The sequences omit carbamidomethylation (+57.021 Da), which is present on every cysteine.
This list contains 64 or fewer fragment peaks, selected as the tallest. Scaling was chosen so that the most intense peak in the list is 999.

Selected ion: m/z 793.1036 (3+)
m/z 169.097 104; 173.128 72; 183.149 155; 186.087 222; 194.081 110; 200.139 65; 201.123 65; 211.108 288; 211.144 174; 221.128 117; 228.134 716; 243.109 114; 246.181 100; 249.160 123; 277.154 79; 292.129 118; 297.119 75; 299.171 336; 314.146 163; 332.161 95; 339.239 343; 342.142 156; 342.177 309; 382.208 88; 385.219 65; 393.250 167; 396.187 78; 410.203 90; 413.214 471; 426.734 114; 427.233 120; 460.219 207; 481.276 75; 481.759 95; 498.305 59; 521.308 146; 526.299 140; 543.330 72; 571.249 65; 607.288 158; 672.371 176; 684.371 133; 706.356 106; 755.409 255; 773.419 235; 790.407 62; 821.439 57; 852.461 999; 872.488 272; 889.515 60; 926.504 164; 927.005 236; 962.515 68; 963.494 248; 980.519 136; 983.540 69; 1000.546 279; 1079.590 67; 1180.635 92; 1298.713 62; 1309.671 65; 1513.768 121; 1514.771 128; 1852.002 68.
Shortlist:
1. VQNAIPLKGFETVQPAYQFVK | 0.99
Mods: none
Molecular formula: C112H173N27O30
Monoisotopic mass: 2376.2842 Da
Precursor mass error: +2.0 ppm
Intensity explained: 80%
Protein: ribose-phosphate diphosphokinase (prs, C7G8B8)
Residues: 180-200
Taxon: Roseburia intestinalis
Measured neutral mass: 2376.289 Da
Residues whose order the peaks leave open: V1-Q2, P6-L7, G9-F10, V20-K21
Peak annotations: 169.097 int(PA) | 173.128 int(TV-CO) | 183.149 int(IP-CO) | 186.087 int(NA) | 200.139 a2 | 201.123 int(TV) | 211.108 b2-NH3 | 211.144 int(IP) | 228.134 b2 | 243.109 int(QN) | 246.181 y2 | 292.129 int(YQ) | 299.171 int(NAI) | 314.146 int(QNA) | 332.161 int(PAY) | 339.239 int(PLK) | 342.177 b3 | 385.219 a4 | 393.250 y3 | 396.187 b4-NH3 | 413.214 b4 | 426.734 y7++ | 427.233 int(QNAI) | 460.219 int(QPAY) | 498.305 a5 | 521.308 y4 | 526.299 b5 | 543.330 int(PLKGF) | 607.288 int(PAYQF) | 672.371 int(PLKGFE) | 684.371 y5 | 706.356 int(PAYQFV) | 755.409 y6 | 821.439 y14++ | 852.461 y7 | 926.504 y16++ | 927.005 y16++ isotope | 963.494 y8-NH3 | 980.519 y8 | 1079.590 y9 | 1180.635 y10 | 1298.713 b12 | 1309.671 y11 | 1513.768 y13 | 1514.771 y13 isotope | 1852.002 y16

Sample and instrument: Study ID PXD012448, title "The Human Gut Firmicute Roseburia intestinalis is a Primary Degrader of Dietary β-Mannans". The sample was prepared from Roseburia intestinalis L1-82. Recorded for this sample: strain: L1-82; genome: PRJNA30005; medium: YCFA with 0.5% acetylated galactoglucomannan; time: mid-exponential phase. enzyme=trypsin. Measured on Q Exactive (HCD).